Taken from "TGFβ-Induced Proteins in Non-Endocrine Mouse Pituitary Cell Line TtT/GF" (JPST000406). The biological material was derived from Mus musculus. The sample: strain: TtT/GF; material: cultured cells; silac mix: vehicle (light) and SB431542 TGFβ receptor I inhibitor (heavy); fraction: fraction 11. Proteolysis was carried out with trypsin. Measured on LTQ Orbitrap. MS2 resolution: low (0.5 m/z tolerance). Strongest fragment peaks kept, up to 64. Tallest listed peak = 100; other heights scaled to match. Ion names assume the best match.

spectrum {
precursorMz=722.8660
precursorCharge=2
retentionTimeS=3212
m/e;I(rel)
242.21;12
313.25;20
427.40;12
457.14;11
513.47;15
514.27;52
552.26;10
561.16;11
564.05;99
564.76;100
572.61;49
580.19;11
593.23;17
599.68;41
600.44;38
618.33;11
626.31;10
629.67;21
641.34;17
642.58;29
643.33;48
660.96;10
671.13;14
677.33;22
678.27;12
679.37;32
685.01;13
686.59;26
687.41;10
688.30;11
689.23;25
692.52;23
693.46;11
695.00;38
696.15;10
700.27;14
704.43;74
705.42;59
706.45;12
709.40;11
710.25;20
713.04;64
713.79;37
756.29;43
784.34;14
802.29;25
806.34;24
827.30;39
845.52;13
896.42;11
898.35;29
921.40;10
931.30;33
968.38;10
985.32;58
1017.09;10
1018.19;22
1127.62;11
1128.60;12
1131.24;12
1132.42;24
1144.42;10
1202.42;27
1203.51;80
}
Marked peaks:
514.27  y(4)
643.33  y(5) +E
756.29  y(6) +I
827.30  y(7) +A
898.35  y(8) +A
985.32  y(9) +S
1132.42  y(10) +F
1203.51  y(11) +A
242.21  b(2) +LQ
313.25  b(3) +A
618.33  b(6) +FSA
689.23  b(7) +A
802.29  b(8) +I
931.30  b(9) +E
968.38  y(9)-NH3
671.13  b(7)-H2O
784.34  b(8)-H2O
713.79  precursor-H2O++
Best match: LQAFSAAIESC(cam)NK(+6) 99%
Molecular formula: C55[13C]6H99N17O21S
Theoretical neutral mass: 1443.7123 Da
Matched intensity: 34%
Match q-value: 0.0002
Protein match: Peptidyl-prolyl cis-trans isomerase FKBP4 (Fkbp4, P30416)
Taxon: Mus musculus
Order not shown by the fragments: L1-Q2, S10-K13